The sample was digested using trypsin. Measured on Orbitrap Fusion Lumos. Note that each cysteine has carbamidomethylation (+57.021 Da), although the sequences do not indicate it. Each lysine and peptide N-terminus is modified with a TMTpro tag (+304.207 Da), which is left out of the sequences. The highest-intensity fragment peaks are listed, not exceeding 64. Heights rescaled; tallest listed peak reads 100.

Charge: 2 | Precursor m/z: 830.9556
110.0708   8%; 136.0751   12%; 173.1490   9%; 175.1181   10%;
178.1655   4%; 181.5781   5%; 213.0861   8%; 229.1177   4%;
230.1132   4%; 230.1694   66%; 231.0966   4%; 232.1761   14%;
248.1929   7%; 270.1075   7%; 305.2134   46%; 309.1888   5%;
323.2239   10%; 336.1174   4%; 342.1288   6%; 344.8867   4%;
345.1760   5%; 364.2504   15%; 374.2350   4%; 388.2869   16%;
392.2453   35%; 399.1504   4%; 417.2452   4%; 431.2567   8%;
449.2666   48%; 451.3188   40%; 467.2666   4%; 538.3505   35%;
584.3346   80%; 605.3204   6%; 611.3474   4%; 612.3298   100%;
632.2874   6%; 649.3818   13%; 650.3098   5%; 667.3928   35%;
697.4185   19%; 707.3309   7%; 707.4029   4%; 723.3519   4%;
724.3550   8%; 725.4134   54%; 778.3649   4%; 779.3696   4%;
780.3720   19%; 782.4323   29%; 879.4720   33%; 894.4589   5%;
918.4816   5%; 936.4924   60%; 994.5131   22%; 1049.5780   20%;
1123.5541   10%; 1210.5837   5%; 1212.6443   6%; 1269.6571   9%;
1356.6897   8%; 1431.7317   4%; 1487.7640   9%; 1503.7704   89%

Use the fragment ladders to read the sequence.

A neutral mass of 1659.897 Da follows from the precursor at m/z 830.9556 with charge 2+.

Reading the y ions from the C-terminus, with water plus a proton (19.018) as the start:
y1 451.3188: +432.3010 = K(+304.21)
y2 538.3505: +87.0317 = S
y3 667.3928: +129.0423 = E
y? 936.4924: +269.0996 = residues left unassigned
y? 1049.5780: +113.0856 = L/I
y? 1212.6443: +163.0663 = Y
y? 1269.6571: +57.0128 = G
Last y ion to whole peptide (MH+): 391.25 = S with the terminal +304.21

The b series goes from the N-terminus, and its starting value is a proton (1.007):
b1 392.2453: +391.2380 = S with the terminal +304.21
b2 449.2666: +57.0213 = G
b3 612.3298: +163.0632 = Y
b4 725.4134: +113.0836 = L/I
b5 782.4323: +57.0189 = G
b7 994.5131: +212.0808 = a gap that fits D + P (order open)
b8 1123.5541: +129.0410 = E
b9 1210.5837: +87.0296 = S
From the last b ion to the whole peptide (MH+ - H2O): 432.31 = K(+304.21)

So far the sequence reads SGYLG<gap 212.0808>ESK, with masses in place of the unread parts. Any L could be I.

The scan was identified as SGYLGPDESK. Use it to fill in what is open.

- PD: calculated 212.080, observed 212.0808
Whole peptide: calculated 1659.896 Da, measured 1659.897.

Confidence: secure, 99%
Peak labels:
612.3298 → b(3)
584.3346 → a(3)
936.4924 → y(6)
725.4134 → b(4)
449.2666 → b(2)
305.2134 → whole tag
451.3188 → y(1)
667.3928 → y(3)
538.3505 → y(2)
392.2453 → b(1)
782.4323 → b(5)
994.5131 → b(7)
1049.5780 → y(7)
697.4185 → a(4)
364.2504 → a(1)
649.3818 → y(3)-18
136.0751 → imm. Y
1123.5541 → b(8)
1269.6571 → y(9)
213.0861 → internal-PD
431.2567 → b(2)-18
270.1075 → internal-GPD
342.1288 → internal-PDE
1212.6443 → y(8)
1210.5837 → b(9)
918.4816 → y(6)-18
399.1504 → internal-GPDE
707.4029 → b(4)-18